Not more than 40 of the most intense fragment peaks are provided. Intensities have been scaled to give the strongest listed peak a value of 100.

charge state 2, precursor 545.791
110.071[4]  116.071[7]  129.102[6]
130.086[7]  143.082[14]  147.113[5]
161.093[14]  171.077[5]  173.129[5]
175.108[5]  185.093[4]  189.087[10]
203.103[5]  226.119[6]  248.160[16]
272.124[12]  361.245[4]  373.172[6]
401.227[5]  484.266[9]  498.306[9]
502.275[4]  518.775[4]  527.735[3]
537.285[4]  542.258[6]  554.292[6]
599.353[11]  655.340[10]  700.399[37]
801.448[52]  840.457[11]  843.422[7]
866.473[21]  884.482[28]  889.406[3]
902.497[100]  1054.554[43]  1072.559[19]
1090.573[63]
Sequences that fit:
1. STTTTTHITK (confidence 99%)
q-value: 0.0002; Neutral mass: 1089.567 Da; Residues the ladder does not order: none
Assignments: 147.11 y1+ +K; 248.16 y2+ +T; 361.25 y3+ +I; 498.31 y4+ +H; 599.35 y5+ +T; 700.40 y6+ +T; 801.45 y7+ +T; 401.23 y7++; 902.50 y8+ +T; 502.28 y9++ +T; 189.09 b2+ +ST; 843.42 b8+; 129.10 y1-H2O+; 130.09 y1-NH3+; 884.48 y8-H2O+; 171.08 b2-H2O+; 272.12 b3-H2O+; 373.17 b4-H2O+; 161.09 a2+; 1090.57 prec+; 175.11 internal-TT-CO; 185.09 internal-TT-H2O; 203.10 internal-TT; 110.07 Imm-H

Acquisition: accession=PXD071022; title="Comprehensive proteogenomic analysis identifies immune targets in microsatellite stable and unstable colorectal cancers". The sample is from Homo sapiens. Experimental condition: material: primary tumor tissue (colon); clinical group: colorectal adenocarcinoma; extract: HLA class I peptides (W6/32 immunoprecipitation). Digestion: none; peptides measured without protease treatment. The instrument in this experiment was Orbitrap Ascend.